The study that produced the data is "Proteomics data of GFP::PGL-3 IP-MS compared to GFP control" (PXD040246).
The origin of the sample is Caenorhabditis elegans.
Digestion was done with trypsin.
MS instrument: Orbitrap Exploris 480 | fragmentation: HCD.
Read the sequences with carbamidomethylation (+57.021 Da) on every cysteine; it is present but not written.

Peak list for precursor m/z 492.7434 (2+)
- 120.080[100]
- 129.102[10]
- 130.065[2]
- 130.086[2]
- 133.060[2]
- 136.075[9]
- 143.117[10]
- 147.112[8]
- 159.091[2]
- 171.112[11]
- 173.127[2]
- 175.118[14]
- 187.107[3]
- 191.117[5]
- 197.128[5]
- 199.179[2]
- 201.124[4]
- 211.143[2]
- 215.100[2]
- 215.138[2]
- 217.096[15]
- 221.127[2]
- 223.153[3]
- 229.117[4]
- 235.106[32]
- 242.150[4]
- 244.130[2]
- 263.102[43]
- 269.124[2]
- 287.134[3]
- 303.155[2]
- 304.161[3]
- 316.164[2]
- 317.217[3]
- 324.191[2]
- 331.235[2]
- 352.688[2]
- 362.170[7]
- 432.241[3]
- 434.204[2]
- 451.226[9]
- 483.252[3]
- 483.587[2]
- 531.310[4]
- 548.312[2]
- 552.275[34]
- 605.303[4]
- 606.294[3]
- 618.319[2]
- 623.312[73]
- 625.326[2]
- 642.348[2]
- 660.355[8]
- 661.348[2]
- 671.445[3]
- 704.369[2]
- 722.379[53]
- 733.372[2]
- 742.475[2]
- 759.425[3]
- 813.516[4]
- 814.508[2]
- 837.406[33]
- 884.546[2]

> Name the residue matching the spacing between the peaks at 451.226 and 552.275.
gap=101.049; residue=threonine (T); residue mass=101.048

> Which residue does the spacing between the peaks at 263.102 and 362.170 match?
The difference is 99.068, which corresponds to valine (V), residue mass 99.068.

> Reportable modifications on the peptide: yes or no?
No modifications to list.

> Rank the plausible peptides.
FDVATFER, confident

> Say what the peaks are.
175.118 -> y1, 304.161 -> y2, 451.226 -> y3, 552.275 -> y4, 623.312 -> y5, 722.379 -> y6, 837.406 -> y7, 263.102 -> b2, 362.170 -> b3, 287.134 -> y2-17, 434.204 -> y3-17, 605.303 -> y5-18, 303.155 -> y5-18^2, 704.369 -> y6-18, 352.688 -> y6-18^2, 235.106 -> a2, 143.117 -> VA-28 internal, 171.112 -> VA internal, 187.107 -> DV-28 internal, 215.100 -> DV internal, 120.080 -> immonium F

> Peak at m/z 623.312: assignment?
The peak at m/z 623.312 is the ion y5, which here means the last 5 residues (ATFER), charge 1+.